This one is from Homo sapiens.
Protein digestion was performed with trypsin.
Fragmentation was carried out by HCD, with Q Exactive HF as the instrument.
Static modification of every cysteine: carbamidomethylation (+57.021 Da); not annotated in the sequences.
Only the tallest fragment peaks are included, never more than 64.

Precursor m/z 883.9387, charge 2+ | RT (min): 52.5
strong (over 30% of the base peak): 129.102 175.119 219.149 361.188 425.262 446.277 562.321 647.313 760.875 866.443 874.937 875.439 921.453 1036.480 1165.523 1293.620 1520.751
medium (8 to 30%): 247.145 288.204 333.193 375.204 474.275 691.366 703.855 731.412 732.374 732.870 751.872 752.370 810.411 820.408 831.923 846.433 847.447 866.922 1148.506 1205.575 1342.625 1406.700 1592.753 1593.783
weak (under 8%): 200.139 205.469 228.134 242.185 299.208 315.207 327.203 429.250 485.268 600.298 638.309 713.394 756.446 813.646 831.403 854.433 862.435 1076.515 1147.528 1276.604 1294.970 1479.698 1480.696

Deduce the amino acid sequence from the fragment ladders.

Since the precursor at m/z 883.9387 has charge 2+, its neutral mass is 1765.863 Da.

y ladder from the C-terminus, baseline water + proton = 19.018:
y1 175.119: +156.101 = R
y2 288.204: +113.085 = L/I
y3 425.262: +137.058 = H
y4 562.321: +137.059 = H
y5 691.366: +129.045 = E
y6 820.408: +129.042 = E
y7 921.453: +101.045 = T
y8 1036.480: +115.027 = D
y9 1165.523: +129.043 = E
y10 1293.620: +128.097 = K
y11 1406.700: +113.080 = L/I
y ion 1520.751: +114.051 = a gap consistent with N, or G + G
From the end of the y ladder to the whole peptide (MH+): 246.12 = possibly F + V, or M(+15.99) + V

b series (read from the N-terminus; start 1.007, a proton):
b2 247.145: +246.138 = possibly F + V
b ion 361.188: +114.043 = a gap consistent with N, or G + G
b ion 474.275: +113.087 = L/I
b ion 731.412: +257.137 = possibly E + K, or R + T
b ion 846.433: +115.021 = D
b ion 1076.515: +230.082 = possibly E + T
b ion 1205.575: +129.060 = E
b ion 1342.625: +137.050 = H
b ion 1479.698: +137.073 = H
From the last b ion to the whole peptide (MH+ - H2O): 269.16 = a gap of unknown composition

Partial sequence: [246.138 Da][114.043 Da]LKEDTEEHHLR. Read L as L or I.

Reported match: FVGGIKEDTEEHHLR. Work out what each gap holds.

246.138: FV, 246.137 by calculation
114.043: GG, 114.043 by calculation
Total: 1765.875 Da calculated, 1765.863 Da from the precursor.

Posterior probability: 0.90
Annotation:
m/z 175.12: y1
m/z 219.15: a2
m/z 228.13: internal GGI
m/z 242.19: internal IK
m/z 247.15: b2
m/z 288.20: y2
m/z 299.21: internal GIK
m/z 327.20: internal VGGI
m/z 333.19: a4
m/z 361.19: b4
m/z 425.26: y3
m/z 446.28: a5
m/z 474.28: b5
m/z 562.32: y4
m/z 638.31: y10-H2O++
m/z 647.31: y10++
m/z 691.37: y5
m/z 703.86: y11++
m/z 713.39: b7-H2O
m/z 731.41: b7
m/z 732.37: y12++
m/z 732.87: y12++ isotope
m/z 751.87: y13-H2O++
m/z 752.37: y13-NH3++
m/z 760.88: y13++
m/z 810.41: y14++
m/z 820.41: y6
m/z 846.43: b8
m/z 874.94: prec-H2O++
m/z 875.44: prec-NH3++
m/z 921.45: y7
m/z 1036.48: y8
m/z 1076.52: b10
m/z 1147.53: y9-H2O
m/z 1148.51: y9-NH3
m/z 1165.52: y9
m/z 1205.58: b11
m/z 1276.60: y10-NH3
m/z 1293.62: y10
m/z 1342.63: b12
m/z 1406.70: y11
m/z 1479.70: b13
m/z 1480.70: b13 isotope
m/z 1520.75: y13
m/z 1592.75: b14